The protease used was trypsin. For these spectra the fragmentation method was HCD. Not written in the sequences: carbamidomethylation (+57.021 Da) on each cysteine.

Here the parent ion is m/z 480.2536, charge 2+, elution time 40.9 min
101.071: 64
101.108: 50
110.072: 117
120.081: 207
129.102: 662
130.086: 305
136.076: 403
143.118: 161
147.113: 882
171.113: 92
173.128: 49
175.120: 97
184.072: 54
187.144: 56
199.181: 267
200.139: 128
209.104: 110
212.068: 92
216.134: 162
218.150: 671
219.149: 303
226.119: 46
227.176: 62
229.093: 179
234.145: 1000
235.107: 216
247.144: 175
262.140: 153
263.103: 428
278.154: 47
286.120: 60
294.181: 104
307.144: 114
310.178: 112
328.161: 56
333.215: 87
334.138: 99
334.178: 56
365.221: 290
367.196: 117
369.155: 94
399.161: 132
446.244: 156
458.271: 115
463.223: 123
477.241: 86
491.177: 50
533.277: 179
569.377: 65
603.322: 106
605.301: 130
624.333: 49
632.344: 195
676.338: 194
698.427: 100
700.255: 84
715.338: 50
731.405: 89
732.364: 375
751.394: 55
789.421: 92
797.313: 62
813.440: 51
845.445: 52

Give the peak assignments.
147.11 → y1 +K
278.15 → y2 +M
446.24 → y4 +PA
533.28 → y5 +S
632.34 → y6 +V
731.41 → y7 +V
229.09 → b2 +NN
328.16 → b3 +V
129.10 → y1-H2O
130.09 → y1-NH3
212.07 → b2-NH3
101.11 → Imm-K

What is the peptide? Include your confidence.
NNVVSPAMK 0.99

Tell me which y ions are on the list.
y1, y2, y4, y5, y6 and y7.